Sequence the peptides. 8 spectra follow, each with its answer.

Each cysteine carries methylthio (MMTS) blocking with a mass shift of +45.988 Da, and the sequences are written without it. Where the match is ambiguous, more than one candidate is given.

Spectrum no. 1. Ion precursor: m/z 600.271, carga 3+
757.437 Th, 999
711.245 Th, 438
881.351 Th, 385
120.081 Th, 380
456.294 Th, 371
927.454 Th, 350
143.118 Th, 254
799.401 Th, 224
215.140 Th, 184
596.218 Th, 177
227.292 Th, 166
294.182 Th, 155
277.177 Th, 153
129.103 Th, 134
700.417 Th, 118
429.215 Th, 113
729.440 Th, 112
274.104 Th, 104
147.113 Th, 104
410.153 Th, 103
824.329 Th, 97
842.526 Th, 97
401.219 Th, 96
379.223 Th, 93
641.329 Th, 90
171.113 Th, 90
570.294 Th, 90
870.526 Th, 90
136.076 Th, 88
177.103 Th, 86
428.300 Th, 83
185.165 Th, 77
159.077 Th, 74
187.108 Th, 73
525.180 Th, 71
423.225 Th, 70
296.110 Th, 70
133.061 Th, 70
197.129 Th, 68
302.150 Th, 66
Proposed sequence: EIGFVSADVGLDADNCK
Est. probability: 99%
Formula: C75H119N19O28S2 | Bonds covered: 8 of 16 | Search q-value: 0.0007 | Residues whose order the peaks leave open: E1-V9
Assigned peaks: 120.08 = immonium F; 129.10 = y_1-H2O; 147.11 = y_1; 215.14 = a_2; 274.10 = internal SAD; 296.11 = y_2; 410.15 = y_3; 429.22 = b_4-H2O; 525.18 = y_4; 596.22 = y_5; 711.25 = y_6; 824.33 = y_7; 881.35 = y_8

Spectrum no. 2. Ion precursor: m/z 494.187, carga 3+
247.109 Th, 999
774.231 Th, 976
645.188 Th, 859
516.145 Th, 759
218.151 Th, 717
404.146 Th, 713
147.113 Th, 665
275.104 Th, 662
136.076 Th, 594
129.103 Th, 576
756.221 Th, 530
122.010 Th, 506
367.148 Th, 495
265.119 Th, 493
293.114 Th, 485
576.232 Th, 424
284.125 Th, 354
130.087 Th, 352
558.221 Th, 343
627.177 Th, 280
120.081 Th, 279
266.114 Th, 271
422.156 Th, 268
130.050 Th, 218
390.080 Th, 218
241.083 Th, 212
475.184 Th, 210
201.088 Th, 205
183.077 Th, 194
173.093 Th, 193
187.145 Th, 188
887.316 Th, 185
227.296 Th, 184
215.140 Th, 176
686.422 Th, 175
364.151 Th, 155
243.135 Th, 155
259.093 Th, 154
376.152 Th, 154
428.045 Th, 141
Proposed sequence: EYEATLEECCAK
Est. probability: 99%
Formula: C59H93N13O23S4 | Bonds covered: 9 of 11 | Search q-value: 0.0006 | Residues whose order the peaks leave open: E1-Y2, A4-T5
Assigned peaks: 129.10 = y_1-H2O; 130.09 = y_1-NH3; 136.08 = immonium Y; 147.11 = y_1; 173.09 = internal AT; 183.08 = internal EA-H2O; 187.15 = internal TL-CO; 201.09 = internal EA; 215.14 = internal TL; 218.15 = y_2; 241.08 = internal EE-H2O; 243.14 = internal LE; 259.09 = internal EE; 265.12 = a_2; 275.10 = b_2-H2O; 293.11 = b_2; 364.15 = internal YEA; 367.15 = y_3; 404.15 = b_3-H2O; 422.16 = b_3; 428.05 = internal ECC; 475.18 = b_4-H2O; 516.15 = y_4; 576.23 = b_5-H2O; 627.18 = y_5-H2O; 645.19 = y_5; 756.22 = y_6-H2O; 774.23 = y_6; 887.32 = y_7

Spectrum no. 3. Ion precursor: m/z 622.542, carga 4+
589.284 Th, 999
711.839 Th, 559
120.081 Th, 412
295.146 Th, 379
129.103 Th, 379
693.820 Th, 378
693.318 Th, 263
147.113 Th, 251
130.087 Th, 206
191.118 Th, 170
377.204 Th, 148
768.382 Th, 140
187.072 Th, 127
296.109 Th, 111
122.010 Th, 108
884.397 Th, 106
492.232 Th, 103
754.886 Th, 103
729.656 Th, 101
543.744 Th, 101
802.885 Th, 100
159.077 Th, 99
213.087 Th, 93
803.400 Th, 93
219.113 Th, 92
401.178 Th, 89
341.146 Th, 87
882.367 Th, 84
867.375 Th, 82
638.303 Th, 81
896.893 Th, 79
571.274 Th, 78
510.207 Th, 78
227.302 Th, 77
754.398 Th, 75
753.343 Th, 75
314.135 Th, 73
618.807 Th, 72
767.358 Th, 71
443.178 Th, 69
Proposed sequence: AFDEKLFTFHADICTLPDTEK
Est. probability: 90%
Formula: C112H167N25O35S2 | Bonds covered: 8 of 20 | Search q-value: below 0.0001 | Residues whose order the peaks leave open: A1-F2, D3-H10, A11-D12, C14-L16, T19-E20
Assigned peaks: 120.08 = immonium F; 129.10 = y_1-H2O; 130.09 = y_1-NH3; 147.11 = y_1; 159.08 = internal AD-CO; 187.07 = internal AD; 191.12 = a_2; 213.09 = internal PD; 219.11 = b_2; 295.15 = y_5 2+; 314.14 = internal PDT; 377.20 = y_3; 443.18 = internal PDTE; 492.23 = y_4; 571.27 = y_5-H2O; 589.28 = y_5; 618.81 = b_10 2+; 711.84 = b_12 2+; 768.38 = b_13 2+; 884.40 = b_15-H2O 2+

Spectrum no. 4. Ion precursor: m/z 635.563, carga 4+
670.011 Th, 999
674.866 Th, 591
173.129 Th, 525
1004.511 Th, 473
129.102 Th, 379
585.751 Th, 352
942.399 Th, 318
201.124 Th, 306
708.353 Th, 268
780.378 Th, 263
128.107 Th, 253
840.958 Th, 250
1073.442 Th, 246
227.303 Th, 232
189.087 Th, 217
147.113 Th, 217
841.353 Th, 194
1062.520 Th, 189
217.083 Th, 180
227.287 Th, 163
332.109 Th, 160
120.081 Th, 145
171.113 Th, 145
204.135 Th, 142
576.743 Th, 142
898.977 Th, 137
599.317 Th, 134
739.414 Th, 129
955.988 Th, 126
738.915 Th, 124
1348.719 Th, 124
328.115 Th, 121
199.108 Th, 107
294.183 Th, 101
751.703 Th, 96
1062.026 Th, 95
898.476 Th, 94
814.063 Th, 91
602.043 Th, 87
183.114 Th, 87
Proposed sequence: VTSEDPDDGFKPTSGRVQELSFK
Est. probability: 99%
Formula: C110H171N29O40 | Bonds covered: 11 of 22 | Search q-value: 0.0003 | Residues whose order the peaks leave open: S3-E4, G9-F10, P12-S21
Assigned peaks: 120.08 = immonium F; 129.10 = y_1-H2O; 147.11 = y_1; 171.11 = internal PT-CO; 173.13 = a_2; 183.11 = b_2-H2O; 189.09 = internal TS; 199.11 = internal PT; 201.12 = b_2; 217.08 = internal SE; 294.18 = y_2; 328.12 = internal DPD; 332.11 = internal SED; 599.32 = y_16 3+; 670.01 = y_18 3+; 674.87 = y_12 2+; 708.35 = y_19 3+; 738.92 = y_13 2+; 739.41 = y_13 2+ isotope; 780.38 = y_21 3+; 814.06 = y_22 3+; 840.96 = y_15 2+; 898.48 = y_16 2+; 898.98 = y_16 2+ isotope; 955.99 = y_17 2+; 1004.51 = y_18 2+; 1062.03 = y_19 2+; 1062.52 = y_19 2+ isotope; 1348.72 = y_12

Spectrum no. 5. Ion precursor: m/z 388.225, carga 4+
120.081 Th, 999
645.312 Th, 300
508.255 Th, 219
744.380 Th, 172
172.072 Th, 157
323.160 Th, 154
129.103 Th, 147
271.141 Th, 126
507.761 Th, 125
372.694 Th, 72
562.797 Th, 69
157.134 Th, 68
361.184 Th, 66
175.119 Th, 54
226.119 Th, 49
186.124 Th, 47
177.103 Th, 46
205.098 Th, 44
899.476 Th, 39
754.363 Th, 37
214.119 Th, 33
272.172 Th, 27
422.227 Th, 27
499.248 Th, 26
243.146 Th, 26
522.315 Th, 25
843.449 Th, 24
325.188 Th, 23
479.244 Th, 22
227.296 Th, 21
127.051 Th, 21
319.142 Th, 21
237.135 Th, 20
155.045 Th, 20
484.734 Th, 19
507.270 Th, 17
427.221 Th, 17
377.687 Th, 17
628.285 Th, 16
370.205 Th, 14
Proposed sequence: AIIKPQYVDHIPR
Est. probability: 90%
Formula: C72H116N20O18 | Bonds covered: 5 of 12 | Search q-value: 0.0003 | Residues whose order the peaks leave open: A1-K4, P5-Q6, Y7-D9, H10-I11
Assigned peaks: 157.13 = a_2; 175.12 = y_1; 272.17 = y_2; 522.32 = y_4; 562.80 = y_9 2+; 899.48 = y_7

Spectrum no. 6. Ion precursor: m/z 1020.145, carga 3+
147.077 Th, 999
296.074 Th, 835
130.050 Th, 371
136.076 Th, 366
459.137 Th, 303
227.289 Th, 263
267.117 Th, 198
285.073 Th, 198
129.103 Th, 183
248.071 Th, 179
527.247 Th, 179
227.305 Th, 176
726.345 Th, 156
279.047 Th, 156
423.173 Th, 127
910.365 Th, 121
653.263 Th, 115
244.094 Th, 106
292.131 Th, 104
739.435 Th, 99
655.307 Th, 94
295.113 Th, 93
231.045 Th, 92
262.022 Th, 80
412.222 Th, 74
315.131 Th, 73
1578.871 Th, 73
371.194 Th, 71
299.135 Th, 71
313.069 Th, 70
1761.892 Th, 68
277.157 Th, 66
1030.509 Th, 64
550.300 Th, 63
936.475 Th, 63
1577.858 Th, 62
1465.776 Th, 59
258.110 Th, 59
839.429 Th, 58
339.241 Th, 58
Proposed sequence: MYQTEQELGTEIKPIPSNIDQAIYCQ
Est. probability: 90%
Formula: C132H208N32O45S3 | Bonds covered: 9 of 25 | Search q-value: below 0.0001 | Residues whose order the peaks leave open: M1-Y2, T4-E5, Q6-E7, L8-I15, P16-N18, I19-I23
Assigned peaks: 130.05 = y_1-NH3; 136.08 = immonium Y; 147.08 = y_1; 244.09 = internal DQ; 258.11 = internal EQ; 267.12 = a_2; 277.16 = internal IY; 279.05 = y_2-NH3; 285.07 = internal YC-CO; 292.13 = internal YQ; 295.11 = b_2; 296.07 = y_2; 299.14 = internal PSN; 313.07 = internal YC; 315.13 = internal DQA; 339.24 = internal IKP; 371.19 = internal QEL; 412.22 = internal IPSN; 423.17 = b_3; 459.14 = y_3; 527.25 = internal PSNID; 653.26 = b_5; 655.31 = internal PSNIDQ; 910.37 = b_7; 1030.51 = b_18 2+; 1761.89 = b_15

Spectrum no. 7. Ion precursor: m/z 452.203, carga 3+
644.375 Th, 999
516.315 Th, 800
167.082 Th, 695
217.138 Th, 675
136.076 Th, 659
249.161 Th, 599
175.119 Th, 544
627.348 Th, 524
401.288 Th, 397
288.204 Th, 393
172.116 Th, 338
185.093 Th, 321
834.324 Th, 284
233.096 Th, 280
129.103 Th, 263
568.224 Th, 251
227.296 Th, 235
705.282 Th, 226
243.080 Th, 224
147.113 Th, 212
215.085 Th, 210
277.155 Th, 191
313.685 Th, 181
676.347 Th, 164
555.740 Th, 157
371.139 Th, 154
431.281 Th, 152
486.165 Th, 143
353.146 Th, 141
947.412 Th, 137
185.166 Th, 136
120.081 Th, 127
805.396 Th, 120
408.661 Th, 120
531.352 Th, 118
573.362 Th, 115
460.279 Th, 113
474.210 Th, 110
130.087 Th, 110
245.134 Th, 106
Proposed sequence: MLYIEHCANSK
Est. probability: 99%
Formula: C57H91N15O17S3 | Bonds covered: 6 of 10 | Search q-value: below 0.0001 | Residues whose order the peaks leave open: M1-L2, C7-S10
Assigned peaks: 129.10 = y_1-H2O; 130.09 = y_1-NH3; 136.08 = immonium Y; 147.11 = y_1; 217.14 = a_2; 245.13 = b_2; 353.15 = y_6 2+; 408.66 = y_7-H2O 2+; 474.21 = y_8 2+; 555.74 = y_9 2+; 568.22 = y_5; 705.28 = y_6; 834.32 = y_7; 947.41 = y_8

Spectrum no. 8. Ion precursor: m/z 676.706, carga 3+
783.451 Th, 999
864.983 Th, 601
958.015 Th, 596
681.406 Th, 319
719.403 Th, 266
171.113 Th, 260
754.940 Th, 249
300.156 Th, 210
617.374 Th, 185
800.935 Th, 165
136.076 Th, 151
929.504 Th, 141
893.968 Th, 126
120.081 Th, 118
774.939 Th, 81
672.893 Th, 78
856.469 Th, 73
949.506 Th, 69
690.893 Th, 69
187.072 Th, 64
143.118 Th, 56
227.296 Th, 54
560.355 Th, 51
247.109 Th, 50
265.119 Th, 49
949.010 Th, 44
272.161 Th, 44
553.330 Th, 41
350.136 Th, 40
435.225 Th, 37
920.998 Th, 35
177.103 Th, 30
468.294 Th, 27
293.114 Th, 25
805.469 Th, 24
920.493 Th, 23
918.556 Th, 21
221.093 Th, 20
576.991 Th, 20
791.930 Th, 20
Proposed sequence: LGEYGFQNALIVRYTRK
Est. probability: 99%
Formula: C93H146N26O25 | Bonds covered: 9 of 16 | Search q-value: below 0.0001 | Residues whose order the peaks leave open: A9-L10, I11-K17
Assigned peaks: 120.08 = immonium F; 136.08 = immonium Y; 143.12 = a_2; 171.11 = b_2; 187.07 = internal GE; 221.09 = internal YG; 247.11 = internal YT-H2O; 265.12 = internal YT; 272.16 = a_3; 293.11 = internal EY; 300.16 = b_3; 350.14 = internal GEY; 468.29 = y_7 2+; 560.36 = y_9 2+; 576.99 = y_14 3+; 617.37 = y_10 2+; 672.89 = y_11-NH3 2+; 681.41 = y_11 2+; 754.94 = y_12 2+; 774.94 = y_13-NH3 2+; 783.45 = y_13 2+; 805.47 = y_6-NH3; 856.47 = y_14-NH3 2+; 864.98 = y_14 2+; 918.56 = y_7-NH3; 920.49 = y_15-H2O 2+; 921.00 = y_15-NH3 2+; 929.50 = y_15 2+; 949.01 = y_16-H2O 2+; 949.51 = y_16-NH3 2+; 958.02 = y_16 2+

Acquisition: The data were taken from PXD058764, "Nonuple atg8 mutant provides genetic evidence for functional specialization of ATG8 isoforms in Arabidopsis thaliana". The sample comes from Arabidopsis thaliana. The study tests whether the nine ATG8 isoforms of Arabidopsis thaliana have specialised functions, using a nonuple atg8 mutant complemented with single isoforms. Proximity labelling proteomics (TurboID fused to ATG8A or ATG8H, with TurboID alone as control) in seedlings under nitrogen starvation or control medium identifies isoform-specific interactors. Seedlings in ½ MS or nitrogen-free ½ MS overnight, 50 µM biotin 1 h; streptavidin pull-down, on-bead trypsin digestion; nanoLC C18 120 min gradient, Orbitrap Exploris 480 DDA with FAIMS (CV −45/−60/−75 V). Conditions of this sample: strain: Col-0; material: seedlings, 7-day-old; extract: streptavidin pull-down of biotinylated proteins, on-bead trypsin digest. Proteolysis was carried out with trypsin. The spectra come from Orbitrap Exploris 480, and fragmentation was by HCD.